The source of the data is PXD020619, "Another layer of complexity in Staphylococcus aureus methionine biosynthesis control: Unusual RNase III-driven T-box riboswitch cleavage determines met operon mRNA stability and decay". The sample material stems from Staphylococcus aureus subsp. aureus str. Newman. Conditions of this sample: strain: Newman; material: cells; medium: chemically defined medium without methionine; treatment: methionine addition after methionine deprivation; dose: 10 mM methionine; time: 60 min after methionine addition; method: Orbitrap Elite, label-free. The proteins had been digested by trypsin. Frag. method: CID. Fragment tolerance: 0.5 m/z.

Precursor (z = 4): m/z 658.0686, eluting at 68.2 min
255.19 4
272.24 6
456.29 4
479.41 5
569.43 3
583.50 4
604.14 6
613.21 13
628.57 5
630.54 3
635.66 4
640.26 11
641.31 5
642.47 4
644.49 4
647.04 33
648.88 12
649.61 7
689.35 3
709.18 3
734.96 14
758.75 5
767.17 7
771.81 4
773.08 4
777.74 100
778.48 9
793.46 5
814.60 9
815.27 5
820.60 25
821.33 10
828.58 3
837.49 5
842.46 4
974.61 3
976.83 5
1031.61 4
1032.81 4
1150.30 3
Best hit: (+57.02)-LEGAHLDYEKENSEHFNVEIAK (prob. 50%); or LEGAH(+57.02)LDYEKENSEHFNVEIAK (prob. 15%)
The site of the modification is ambiguous.
Precursor neutral mass: 2628.245 Da
Peak identities for the leading candidate: y11++ (644.49), y12++ (709.18), y15+++ (613.21), y18+++ (734.96), y20+++ (777.74), b7+ (793.46), b19++ (1150.30), y21-H2O+++ (814.60), b16-H2O+++ (647.04), a2+ (272.24), y7+ or y21+++ (820.60)